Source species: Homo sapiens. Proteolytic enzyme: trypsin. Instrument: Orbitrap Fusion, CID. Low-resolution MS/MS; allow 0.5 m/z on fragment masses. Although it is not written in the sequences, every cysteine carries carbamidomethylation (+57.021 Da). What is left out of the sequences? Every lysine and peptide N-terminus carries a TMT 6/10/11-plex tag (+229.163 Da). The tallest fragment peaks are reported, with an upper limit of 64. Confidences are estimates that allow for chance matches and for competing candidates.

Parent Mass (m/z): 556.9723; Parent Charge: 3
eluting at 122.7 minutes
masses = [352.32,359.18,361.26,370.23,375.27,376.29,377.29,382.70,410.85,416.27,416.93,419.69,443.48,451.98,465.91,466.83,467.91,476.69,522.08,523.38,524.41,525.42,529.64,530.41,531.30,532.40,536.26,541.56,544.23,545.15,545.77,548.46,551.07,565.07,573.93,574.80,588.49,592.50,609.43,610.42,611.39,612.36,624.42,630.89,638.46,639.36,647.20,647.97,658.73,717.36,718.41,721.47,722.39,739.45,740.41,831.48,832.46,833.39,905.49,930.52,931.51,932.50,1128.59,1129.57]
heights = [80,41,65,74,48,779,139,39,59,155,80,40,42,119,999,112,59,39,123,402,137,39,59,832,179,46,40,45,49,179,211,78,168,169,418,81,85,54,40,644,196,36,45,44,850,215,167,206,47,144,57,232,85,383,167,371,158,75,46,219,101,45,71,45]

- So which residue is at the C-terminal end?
  K (lysine).

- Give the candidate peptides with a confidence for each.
  MNLENVESFK (confidence 0.99)

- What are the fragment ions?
  b(1) at 361.26; y(4)^2 at 370.23; y(1) at 376.29; y(1) iso1 at 377.29; b(5)^2 at 416.27; y(5)^2 at 419.69; b(6)^2 at 465.91; y(2) at 523.38; y(2) iso1 at 524.41; b(7)^2 at 530.41; y(7)^2 at 541.56; prec-H2O^3 at 551.07; b(8)-H2O^2 at 565.07; b(8)^2 at 573.93; b(3) at 588.49; y(3) at 610.42; y(3) iso1 at 611.39; b(9)-H2O^2 at 638.46; b(9)^2 at 647.20; b(4) at 717.36; b(4) iso1 at 718.41; y(4)-H2O at 721.47; y(4) at 739.45; y(4) iso1 at 740.41; b(5) at 831.48; b(5) iso1 at 832.46; b(6) at 930.52; b(6) iso1 at 931.51; b(8)-H2O at 1128.59

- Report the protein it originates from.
  TGF-beta receptor type-2 (TGFBR2, P37173), residues 434 to 443.

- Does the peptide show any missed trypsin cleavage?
  It has none.